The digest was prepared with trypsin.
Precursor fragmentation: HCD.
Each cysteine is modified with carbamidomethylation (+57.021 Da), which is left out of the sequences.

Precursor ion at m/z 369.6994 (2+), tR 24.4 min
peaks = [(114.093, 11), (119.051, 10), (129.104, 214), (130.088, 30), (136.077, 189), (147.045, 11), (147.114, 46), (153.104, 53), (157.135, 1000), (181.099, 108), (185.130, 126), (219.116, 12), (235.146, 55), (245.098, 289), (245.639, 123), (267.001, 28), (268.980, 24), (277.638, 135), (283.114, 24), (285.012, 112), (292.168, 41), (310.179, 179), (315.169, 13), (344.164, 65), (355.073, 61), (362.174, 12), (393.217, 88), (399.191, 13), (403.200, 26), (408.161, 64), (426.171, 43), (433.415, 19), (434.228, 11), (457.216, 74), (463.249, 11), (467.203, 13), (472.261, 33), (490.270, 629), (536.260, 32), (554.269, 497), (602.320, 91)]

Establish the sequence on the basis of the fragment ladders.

Since the precursor at m/z 369.6994 has charge 2+, its neutral mass is 737.384 Da.

Beginning at water plus a proton (19.018), read the y ions from the C-terminus:
y1 147.114: +128.096 = K
y2 310.179: +163.065 = Y
y3 457.216: +147.037 = M(+15.99)
y4 554.269: +97.053 = P
Subtract the last y ion from the whole peptide (MH+): 184.12 = tentatively A + L/I, order unknown

The steps fix [184.12 Da]PM(ox)YK, where a mass stands for residues that they leave open.

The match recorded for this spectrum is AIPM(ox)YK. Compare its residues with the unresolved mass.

The gap of 184.12 is AI, calculated 184.121.
Total: 737.378 Da calculated, 737.384 Da from the precursor.

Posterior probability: 95%
Peaks accounted for: y1 +K = 147.114 | y2 +Y = 310.179 | y3 +M(ox) = 457.216 | y4 +P = 554.269 | y4++ = 277.638 | b2 +AI = 185.130 | y1-H2O = 129.104 | y1-NH3 = 130.088 | y2-H2O = 292.168 | y3-CH4SO = 393.217 | y4-CH4SO = 490.270 | y4-H2O = 536.260 | y4-CH4SO++ = 245.639 | a2 = 157.135 | PM(ox) internal = 245.098 | PM(ox)Y internal = 408.161 | Y immonium = 136.077